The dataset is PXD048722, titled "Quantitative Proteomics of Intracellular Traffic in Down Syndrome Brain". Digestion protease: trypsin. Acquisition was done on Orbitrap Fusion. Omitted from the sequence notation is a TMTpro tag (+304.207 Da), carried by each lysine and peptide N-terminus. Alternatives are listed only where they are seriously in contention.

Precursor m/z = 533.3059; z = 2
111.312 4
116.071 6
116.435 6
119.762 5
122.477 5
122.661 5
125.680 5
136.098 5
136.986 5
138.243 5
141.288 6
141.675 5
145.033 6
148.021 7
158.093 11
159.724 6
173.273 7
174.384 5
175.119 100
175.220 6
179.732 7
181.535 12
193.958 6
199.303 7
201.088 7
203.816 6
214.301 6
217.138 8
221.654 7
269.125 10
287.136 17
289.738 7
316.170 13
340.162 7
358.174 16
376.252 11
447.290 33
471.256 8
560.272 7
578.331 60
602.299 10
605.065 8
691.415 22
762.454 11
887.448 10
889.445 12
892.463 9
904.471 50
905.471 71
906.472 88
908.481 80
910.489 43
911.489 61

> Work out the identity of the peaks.
- 158.093: y1-NH3
- 175.119: y1
- 287.136: y2-NH3
- 316.170: internal AML
- 358.174: y3-NH3
- 376.252: b1
- 447.290: b2
- 471.256: y4-NH3
- 578.331: b3
- 602.299: y5-NH3
- 691.415: b4
- 762.454: b5

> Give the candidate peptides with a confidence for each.
AAMLAER, 98%

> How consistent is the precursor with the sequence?
Theory gives m/z 533.3059; the error is then -0.1 ppm.

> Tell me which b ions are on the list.
b1, b2, b3, b4 and b5.

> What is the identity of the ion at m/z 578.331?
m/z 578.331 corresponds to b3, i.e. the first 3 residues (AAM), charge 1+.

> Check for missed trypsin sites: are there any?
None.